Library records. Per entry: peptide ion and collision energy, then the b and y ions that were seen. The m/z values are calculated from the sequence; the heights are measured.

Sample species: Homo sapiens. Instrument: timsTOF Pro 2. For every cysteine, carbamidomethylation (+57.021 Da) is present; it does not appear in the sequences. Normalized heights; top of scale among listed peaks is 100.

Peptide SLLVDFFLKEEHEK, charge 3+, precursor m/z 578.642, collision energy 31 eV
710.859 <100%> [y11++]  767.401 <84%> [y12++]  661.325 <77%> [y10++]  822.440 <70%> [b7]  603.811 <68%> [y9++]  671.299 <50%> [y5]  912.479 <38%> [y7]  1321.642 <38%> [y10]  799.394 <37%> [y6]  1059.547 <36%> [y8]
542.257 <34%> [y4]  1206.615 <25%> [y9]  675.371 <20%> [b6]

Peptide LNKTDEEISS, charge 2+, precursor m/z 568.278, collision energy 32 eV
943.473 <100%> [b8]  830.389 <86%> [b7]  701.346 <68%> [b6]  1030.505 <54%> [b9]  572.304 <52%> [b5]  908.421 <49%> [y8]

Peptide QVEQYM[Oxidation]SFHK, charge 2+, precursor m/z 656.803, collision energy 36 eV
518.272 <100%> [y4]  357.177 <81%> [b3]  648.299 <76%> [b5]  1085.472 <72%> [y8]  828.371 <60%> [y6]  431.240 <51%> [y3]  956.429 <46%> [y7]  665.308 <45%> [y5]  1184.541 <31%> [y9]  1166.494 <19%> [b9]